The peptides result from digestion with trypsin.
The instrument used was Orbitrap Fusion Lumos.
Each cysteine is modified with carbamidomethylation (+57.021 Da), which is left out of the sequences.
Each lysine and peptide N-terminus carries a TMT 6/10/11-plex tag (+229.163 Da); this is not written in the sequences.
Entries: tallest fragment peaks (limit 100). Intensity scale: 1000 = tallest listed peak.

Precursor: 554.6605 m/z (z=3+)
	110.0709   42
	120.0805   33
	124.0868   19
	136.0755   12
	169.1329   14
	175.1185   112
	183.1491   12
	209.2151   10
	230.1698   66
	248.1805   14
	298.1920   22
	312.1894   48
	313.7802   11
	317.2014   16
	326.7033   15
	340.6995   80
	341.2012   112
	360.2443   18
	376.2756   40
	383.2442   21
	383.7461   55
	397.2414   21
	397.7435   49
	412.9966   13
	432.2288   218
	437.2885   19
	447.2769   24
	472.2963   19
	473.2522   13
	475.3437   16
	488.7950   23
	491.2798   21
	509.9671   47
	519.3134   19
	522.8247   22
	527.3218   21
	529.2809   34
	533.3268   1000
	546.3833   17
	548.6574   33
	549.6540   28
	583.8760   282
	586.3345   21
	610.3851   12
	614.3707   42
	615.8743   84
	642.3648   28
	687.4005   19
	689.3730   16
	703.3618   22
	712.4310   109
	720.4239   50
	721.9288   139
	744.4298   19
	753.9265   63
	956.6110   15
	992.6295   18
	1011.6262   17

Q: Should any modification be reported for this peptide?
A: Yes - oxidation on M5.

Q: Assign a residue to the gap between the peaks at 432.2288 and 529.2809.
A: Here the gap is 97.0521, a match for proline (P) with its residue mass of 97.0528.

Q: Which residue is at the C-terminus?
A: R, arginine.

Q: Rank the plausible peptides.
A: SDPIM[Oxidation]LLKDR (confident)

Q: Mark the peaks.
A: [(175.1185, "y1"), (230.1698, "cleaved tag"), (317.2014, "b1"), (432.2288, "b2"), (437.2885, "y5^2"), (529.2809, "b3"), (533.3268, "prec-CH4SO^3"), (548.6574, "prec-H2O^3"), (583.8760, "y8-CH4SO^2"), (614.3707, "a4"), (615.8743, "y8^2"), (642.3648, "b4"), (744.4298, "b9^2"), (956.6110, "y6-CH4SO")]